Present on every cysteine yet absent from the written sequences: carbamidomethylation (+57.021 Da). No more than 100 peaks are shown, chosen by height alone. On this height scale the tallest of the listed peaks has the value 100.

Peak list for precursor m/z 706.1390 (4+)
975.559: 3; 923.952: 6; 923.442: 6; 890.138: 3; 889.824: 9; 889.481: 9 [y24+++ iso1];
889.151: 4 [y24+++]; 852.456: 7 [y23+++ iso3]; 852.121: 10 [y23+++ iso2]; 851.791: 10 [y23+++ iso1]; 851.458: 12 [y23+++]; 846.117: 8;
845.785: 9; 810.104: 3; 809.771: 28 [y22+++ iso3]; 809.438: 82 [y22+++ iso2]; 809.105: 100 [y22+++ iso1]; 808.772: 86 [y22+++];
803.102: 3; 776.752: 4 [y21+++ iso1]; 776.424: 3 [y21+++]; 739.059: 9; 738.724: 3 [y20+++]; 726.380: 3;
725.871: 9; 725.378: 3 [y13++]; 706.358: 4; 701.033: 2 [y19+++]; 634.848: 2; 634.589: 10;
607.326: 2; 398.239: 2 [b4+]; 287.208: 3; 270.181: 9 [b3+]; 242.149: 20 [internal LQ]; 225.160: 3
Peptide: GVLQPILVRPSPDTAGEYQIVAGERR (probable)
Molecular formula: C124H205N37O38 | Matched intensity: 81% | Protein: Chromosome-partitioning protein ParB (parB, B8GW30) | Protein positions: 79-104 | Neutral mass: 2820.527 Da | Residues whose order the peaks leave open: G1-V2, V8-D13, T14-R26

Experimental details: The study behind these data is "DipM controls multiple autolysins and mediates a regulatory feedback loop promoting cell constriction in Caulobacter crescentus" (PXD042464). The specimen is from Caulobacter vibrioides. The sample: strain: NA1000 derivative; material: cells; extract: anti-FLAG co-immunoprecipitation after formaldehyde crosslinking. Digestion was done with trypsin. The measurements used Q Exactive Plus as the mass spectrometer and HCD for fragmentation.